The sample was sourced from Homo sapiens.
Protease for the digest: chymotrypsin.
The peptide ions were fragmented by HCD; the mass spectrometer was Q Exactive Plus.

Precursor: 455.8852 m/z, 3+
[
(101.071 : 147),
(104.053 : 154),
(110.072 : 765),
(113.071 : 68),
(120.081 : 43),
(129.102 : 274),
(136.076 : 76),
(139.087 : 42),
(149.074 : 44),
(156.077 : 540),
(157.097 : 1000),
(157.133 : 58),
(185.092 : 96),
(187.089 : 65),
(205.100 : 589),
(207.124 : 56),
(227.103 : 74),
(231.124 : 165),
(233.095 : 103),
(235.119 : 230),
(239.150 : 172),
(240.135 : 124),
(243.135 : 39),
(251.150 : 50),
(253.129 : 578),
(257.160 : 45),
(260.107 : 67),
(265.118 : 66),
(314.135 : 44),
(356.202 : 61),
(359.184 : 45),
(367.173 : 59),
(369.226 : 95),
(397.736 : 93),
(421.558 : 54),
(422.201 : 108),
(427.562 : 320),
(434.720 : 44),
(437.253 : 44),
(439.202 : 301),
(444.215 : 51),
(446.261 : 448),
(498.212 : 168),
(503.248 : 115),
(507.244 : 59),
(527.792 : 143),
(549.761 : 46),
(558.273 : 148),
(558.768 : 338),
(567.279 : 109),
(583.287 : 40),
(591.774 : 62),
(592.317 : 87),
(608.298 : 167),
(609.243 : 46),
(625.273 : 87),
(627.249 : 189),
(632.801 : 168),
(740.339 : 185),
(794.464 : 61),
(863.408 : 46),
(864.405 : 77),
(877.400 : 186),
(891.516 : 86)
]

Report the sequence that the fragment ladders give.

Neutral mass 1364.634 Da (precursor m/z 455.8852, 3+).

y-ion ladder, read starting at the C-terminus, from H2O plus a proton (19.018):
y1 156.077: +137.059 = H
y2 253.129: +97.052 = P
y3 367.173: +114.044 = N
y4 498.212: +131.039 = M
y5 627.249: +129.037 = E
y6 740.339: +113.090 = L/I
y7 877.400: +137.061 = H
From the final y ion to the full peptide (MH+): 488.24 = an unassigned stretch

Reading, N- to C-terminus: {488.24}HLEMNPH (unresolved stretches are given as masses). Each L may be isoleucine.

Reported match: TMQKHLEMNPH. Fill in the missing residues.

- TMQK: calculated 488.242, observed 488.24
The whole peptide comes to 1364.633 Da, against 1364.634 measured.

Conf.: 99%
Explained peaks:
imm. Q: 101.071
imm. M: 104.053
imm. H: 110.072
y1: 156.077
a2: 205.100
b2: 233.095
y2-H2O: 235.119
int. LE: 243.135
int. HL: 251.150
y2: 253.129
int. QK: 257.160
int. MQ: 260.107
y5^2+: 314.135
y3: 367.173
y10^3+: 422.201
b7^2+: 434.720
y7^2+: 439.202
y4: 498.212
y8^2+: 503.248
y9-H2O^2+: 558.273
y9-NH3^2+: 558.768
y9^2+: 567.279
b5-H2O: 608.298
y5-H2O: 609.243
y5: 627.249
y10^2+: 632.801
y6: 740.339
y7: 877.400